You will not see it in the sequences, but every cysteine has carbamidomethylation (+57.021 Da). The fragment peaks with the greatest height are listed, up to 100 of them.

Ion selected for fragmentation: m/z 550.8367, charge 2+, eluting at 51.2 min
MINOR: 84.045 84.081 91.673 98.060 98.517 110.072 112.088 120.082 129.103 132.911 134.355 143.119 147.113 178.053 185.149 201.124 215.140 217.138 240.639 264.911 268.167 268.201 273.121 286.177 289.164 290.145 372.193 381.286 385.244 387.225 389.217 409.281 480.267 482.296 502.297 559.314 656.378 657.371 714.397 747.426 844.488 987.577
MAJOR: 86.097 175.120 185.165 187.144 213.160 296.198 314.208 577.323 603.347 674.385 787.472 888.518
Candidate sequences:
1) LVTIATLVDR (0.99)
Formula: C49H89N13O15
Monoisotopic mass: 1099.6601 Da
Error: -1.1 ppm
Source protein: 40S ribosomal protein S25 (FUG_LOCUS355982, A0A2H3FH46)
Position in protein: 44-53
Taxon: Gibberella zeae
Assigned peaks: 86.10 [imm. L/I]; 112.09 [imm. R-NH3]; 175.12 [y_1]; 185.17 [a_2]; 187.14 [int(TI-CO)]; 201.12 [int(VT)]; 213.16 [b_2]; 215.14 [int(TI)]; 268.17 [int(TIA-H2O)]; 273.12 [y_2-NH3]; 286.18 [int(TIA)]; 290.15 [y_2]; 296.20 [b_3-H2O]; 314.21 [b_3]; 372.19 [y_3-NH3]; 385.24 [int(VTIA)]; 387.23 [int(TIAT)]; 389.22 [y_3]; 409.28 [b_4-H2O]; 502.30 [y_4]; 603.35 [y_5]; 656.38 [y_6-H2O]; 674.39 [y_6]; 787.47 [y_7]; 888.52 [y_8]; 987.58 [y_9]

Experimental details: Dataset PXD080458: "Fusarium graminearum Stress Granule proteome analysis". The sample was obtained from Fusarium graminearum. Conditions of this sample: extract: stress granule-enriched fraction. The enzyme used for digestion was trypsin. Instrument: Q Exactive.